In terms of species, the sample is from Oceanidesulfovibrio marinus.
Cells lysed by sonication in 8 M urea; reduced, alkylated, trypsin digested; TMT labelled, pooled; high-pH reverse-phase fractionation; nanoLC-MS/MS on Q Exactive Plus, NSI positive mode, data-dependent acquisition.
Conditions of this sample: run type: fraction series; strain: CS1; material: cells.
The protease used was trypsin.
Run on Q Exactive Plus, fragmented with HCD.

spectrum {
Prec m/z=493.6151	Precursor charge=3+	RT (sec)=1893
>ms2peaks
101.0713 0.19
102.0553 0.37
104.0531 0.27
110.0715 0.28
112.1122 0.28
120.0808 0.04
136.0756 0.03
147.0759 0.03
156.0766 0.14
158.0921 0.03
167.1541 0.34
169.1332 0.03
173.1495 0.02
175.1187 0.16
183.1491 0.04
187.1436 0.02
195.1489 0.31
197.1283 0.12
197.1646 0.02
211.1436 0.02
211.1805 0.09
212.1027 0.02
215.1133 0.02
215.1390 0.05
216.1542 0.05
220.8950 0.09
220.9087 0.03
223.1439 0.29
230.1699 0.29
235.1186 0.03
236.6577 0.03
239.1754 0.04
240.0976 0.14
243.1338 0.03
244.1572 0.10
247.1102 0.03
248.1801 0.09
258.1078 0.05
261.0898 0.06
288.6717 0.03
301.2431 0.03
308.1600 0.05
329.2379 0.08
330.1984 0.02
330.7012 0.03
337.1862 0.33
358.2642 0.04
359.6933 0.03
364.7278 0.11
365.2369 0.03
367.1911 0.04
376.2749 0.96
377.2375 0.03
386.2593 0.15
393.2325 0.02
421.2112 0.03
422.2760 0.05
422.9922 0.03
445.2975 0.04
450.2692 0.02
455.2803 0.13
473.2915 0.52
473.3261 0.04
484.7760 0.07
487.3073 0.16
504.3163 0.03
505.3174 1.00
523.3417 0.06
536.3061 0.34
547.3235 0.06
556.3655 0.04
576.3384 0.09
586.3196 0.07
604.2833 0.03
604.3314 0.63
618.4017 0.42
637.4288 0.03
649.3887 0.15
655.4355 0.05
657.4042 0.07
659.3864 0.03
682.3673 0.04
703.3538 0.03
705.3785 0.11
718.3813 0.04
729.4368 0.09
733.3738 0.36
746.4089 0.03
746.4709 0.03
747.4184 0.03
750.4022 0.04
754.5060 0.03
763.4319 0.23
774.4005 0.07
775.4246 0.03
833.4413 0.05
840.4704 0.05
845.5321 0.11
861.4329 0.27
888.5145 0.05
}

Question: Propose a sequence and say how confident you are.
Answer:
#1 [+229.1629]-GVSMEQLEK[+229.1629] (confident)

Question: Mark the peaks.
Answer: 101.0713 Imm-Q, 102.0553 Imm-E, 104.0531 Imm-M, 215.1390 internal LE-CO, 230.1699 tag ion, 240.0976 internal EQ-H2O, 243.1338 internal LE, 244.1572 y2-H2O 2+, 258.1078 internal EQ, 261.0898 internal ME, 358.2642 a2, 364.7278 y4-H2O 2+, 376.2749 y1, 386.2593 b2, 445.2975 a3, 455.2803 b3-H2O, 473.2915 b3, 487.3073 y2-H2O, 505.3174 y2, 576.3384 a4, 586.3196 b4-H2O, 604.3314 b4, 618.4017 y3, 705.3785 a5, 729.4368 y4-NH3, 733.3738 b5, 833.4413 a6, 861.4329 b6

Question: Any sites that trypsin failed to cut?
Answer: No.

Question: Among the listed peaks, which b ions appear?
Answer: b2, b3, b4, b5 and b6.